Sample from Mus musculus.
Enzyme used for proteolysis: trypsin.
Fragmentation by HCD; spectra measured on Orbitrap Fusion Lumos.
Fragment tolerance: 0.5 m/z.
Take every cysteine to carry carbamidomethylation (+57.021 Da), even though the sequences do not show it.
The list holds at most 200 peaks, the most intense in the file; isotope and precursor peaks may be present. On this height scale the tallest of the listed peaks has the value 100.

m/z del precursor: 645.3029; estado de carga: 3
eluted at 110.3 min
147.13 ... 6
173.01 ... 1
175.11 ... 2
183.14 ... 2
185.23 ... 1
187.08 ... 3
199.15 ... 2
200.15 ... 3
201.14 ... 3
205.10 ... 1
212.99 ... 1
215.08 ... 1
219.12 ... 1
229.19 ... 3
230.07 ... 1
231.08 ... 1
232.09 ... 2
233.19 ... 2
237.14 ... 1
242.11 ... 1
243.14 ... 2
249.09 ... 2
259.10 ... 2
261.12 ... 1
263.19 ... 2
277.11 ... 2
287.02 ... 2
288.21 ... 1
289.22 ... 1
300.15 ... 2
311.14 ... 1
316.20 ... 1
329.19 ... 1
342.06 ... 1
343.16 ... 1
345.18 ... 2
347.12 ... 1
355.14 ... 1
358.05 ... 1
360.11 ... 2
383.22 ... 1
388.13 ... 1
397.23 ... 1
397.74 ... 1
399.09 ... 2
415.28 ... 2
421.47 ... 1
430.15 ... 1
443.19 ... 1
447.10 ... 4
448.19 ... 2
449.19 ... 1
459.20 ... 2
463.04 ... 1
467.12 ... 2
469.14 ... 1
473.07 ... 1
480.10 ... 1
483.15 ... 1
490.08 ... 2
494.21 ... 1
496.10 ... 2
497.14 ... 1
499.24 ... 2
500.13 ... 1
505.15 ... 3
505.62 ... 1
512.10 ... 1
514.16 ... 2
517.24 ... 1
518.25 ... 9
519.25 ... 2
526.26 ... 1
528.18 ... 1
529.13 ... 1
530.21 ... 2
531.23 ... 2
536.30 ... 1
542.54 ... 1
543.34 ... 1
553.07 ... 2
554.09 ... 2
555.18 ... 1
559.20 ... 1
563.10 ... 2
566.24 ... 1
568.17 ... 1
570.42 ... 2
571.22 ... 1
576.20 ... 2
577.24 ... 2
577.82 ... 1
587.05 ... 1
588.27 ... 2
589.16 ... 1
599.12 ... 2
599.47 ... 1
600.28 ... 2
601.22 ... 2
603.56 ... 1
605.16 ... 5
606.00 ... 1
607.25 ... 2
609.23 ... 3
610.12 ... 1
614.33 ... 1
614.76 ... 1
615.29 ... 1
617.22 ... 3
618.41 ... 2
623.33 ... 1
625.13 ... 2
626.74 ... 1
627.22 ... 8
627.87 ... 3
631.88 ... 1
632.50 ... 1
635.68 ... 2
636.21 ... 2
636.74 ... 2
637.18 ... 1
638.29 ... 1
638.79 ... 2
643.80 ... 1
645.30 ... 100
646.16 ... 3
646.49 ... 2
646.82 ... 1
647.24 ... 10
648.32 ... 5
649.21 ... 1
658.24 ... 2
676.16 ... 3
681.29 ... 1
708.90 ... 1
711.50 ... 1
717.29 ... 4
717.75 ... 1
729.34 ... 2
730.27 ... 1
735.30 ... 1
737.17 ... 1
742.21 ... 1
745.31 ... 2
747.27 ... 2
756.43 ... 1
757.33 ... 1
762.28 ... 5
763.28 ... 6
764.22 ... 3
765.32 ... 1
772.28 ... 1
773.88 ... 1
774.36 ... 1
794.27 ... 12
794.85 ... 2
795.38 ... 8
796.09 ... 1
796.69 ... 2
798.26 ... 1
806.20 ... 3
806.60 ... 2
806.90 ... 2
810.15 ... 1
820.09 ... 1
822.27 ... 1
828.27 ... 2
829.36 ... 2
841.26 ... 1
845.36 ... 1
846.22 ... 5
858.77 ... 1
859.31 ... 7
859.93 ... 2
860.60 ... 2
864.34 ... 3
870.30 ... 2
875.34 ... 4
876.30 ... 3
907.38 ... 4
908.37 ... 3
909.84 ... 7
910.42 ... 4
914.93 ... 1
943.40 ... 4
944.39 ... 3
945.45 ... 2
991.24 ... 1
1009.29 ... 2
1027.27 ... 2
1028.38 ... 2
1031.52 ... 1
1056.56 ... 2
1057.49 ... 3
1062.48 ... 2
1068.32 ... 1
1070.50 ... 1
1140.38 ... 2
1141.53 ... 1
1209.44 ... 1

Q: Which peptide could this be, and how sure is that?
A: EM[+15.9949]VTQASTYLFEASQGR (high)

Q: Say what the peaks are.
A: 175.11 (y1) | 232.09 (y2) | 277.11 (b2) | 358.05 (b3-18) | 360.11 (y3) | 447.10 (y4) | 448.19 (y4 isotope) | 514.16 (b9^2+) | 518.25 (y5) | 519.25 (y5 isotope) | 605.16 (b5) | 606.00 (b5 isotope) | 658.24 (b6-18) | 676.16 (b6) | 708.90 (b12^2+) | 729.34 (y13^2+) | 763.28 (b7) | 764.22 (b7 isotope) | 794.27 (y7) | 864.34 (b8) | 907.38 (y8) | 908.37 (y8 isotope) | 1070.50 (y9) | 1140.38 (b10) | 1141.53 (b10 isotope)

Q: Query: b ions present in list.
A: b2, b5, b6, b7, b8, b9, b10 and b12.

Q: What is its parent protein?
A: Calcium-activated chloride channel regulator 3A-1 (Clca3a1, Q9QX15), residues 54 to 70; it is shared, with other genes numbering 1.